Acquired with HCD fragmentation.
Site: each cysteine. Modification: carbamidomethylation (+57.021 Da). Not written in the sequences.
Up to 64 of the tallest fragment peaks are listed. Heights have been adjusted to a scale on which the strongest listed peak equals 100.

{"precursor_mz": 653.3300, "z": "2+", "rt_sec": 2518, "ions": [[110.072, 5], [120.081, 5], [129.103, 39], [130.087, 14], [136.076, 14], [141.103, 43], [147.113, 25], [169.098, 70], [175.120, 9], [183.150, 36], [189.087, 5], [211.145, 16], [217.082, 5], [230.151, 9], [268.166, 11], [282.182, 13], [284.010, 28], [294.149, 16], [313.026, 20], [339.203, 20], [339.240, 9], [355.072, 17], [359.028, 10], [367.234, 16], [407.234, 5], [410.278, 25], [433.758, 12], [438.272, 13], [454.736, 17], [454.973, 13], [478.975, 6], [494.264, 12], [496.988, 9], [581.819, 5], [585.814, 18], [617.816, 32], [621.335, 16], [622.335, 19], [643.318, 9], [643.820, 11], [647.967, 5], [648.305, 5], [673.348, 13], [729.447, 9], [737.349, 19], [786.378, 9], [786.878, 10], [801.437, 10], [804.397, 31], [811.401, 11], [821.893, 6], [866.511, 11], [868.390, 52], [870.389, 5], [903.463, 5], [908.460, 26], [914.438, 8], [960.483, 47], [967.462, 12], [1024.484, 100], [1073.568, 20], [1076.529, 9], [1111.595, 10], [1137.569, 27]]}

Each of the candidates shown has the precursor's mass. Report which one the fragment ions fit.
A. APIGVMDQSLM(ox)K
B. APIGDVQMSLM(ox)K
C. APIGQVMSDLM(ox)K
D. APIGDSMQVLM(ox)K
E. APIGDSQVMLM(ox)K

The answer is A. Series b and y, matched ions: 14 for A, 11 for B, 10 for C, 10 for D and 10 for E.

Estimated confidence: 0.99
Fragment assignments: y(1) (147.113) | y(2) (294.149) | y(3) (407.234) | y(4) (494.264) | y(6) (737.349) | y(7) (868.390) | y(8) (967.462) | y(9) (1024.484) | y(10) (1137.569) | y(11)++ (617.816) | b(2) (169.098) | b(3) (282.182) | b(4) (339.203) | b(5) (438.272) | y(1)-H2O (129.103) | y(1)-NH3 (130.087) | y(2)-CH4SO (230.151) | y(6)-CH4SO (673.348) | y(7)-CH4SO (804.397) | y(8)-CH4SO (903.463) | y(9)-CH4SO (960.483) | y(10)-CH4SO (1073.568) | y(11)-CH4SO++ (585.814) | a(2) (141.103) | a(5) (410.278) | prec-CH4SO++ (621.335) | PI-CO internal (183.150) | PI internal (211.145) | PIG internal (268.166) | PIGV internal (367.234)